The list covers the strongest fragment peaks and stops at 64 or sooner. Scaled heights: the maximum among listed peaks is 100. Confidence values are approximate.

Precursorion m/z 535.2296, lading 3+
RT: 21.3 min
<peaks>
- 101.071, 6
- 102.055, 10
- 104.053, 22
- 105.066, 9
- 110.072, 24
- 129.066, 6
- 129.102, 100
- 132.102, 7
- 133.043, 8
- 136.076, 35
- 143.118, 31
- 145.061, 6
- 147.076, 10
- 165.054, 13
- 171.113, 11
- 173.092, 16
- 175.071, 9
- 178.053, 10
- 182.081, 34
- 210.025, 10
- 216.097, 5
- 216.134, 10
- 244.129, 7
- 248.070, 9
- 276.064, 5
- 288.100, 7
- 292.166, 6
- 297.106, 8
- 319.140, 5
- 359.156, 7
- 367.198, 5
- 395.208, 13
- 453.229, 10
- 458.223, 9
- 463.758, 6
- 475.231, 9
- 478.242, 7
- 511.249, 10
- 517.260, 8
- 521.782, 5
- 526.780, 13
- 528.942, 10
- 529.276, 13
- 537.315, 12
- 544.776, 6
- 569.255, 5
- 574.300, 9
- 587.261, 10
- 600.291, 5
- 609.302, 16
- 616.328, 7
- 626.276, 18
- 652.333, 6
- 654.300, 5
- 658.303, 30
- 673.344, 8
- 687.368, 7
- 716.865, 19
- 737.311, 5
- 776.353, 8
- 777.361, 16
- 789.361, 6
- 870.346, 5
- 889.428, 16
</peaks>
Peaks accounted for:
y1: 182.08
y3: 367.20
y5: 511.25
y6: 626.28
y8: 870.35
b2: 248.07
b4: 475.23
b5: 574.30
y7-18: 737.31
b6-17^2: 359.16
imm E: 102.06
imm C(cam): 133.04
imm Y: 136.08
Proposed sequence: SC(cam)KVVC(cam)DEN(deam)GSKGY
How sure: high, 99%
PTMs: carbamidomethylation on C2, carbamidomethylation on C6 and deamidation on N9
Chemical formula: C64H102N18O26S2
Matched intensity: 21%
Bonds covered: 8 of 13
Residues the ladder does not order: S1-C2, K3-V4, D7-E8, G10-S11, K12-G13

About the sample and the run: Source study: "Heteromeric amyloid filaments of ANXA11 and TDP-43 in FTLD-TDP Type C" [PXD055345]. The analysed material came from Homo sapiens. Sample conditions: material: prefrontal cortex, sarkosyl-insoluble filament extract; clinical group: FTLD-TDP type C; extract: sarkosyl-insoluble, chymotrypsin digest; fraction: 1. The protease here was chymotrypsin. Fragment spectra were generated by HCD and measured on Q Exactive Plus.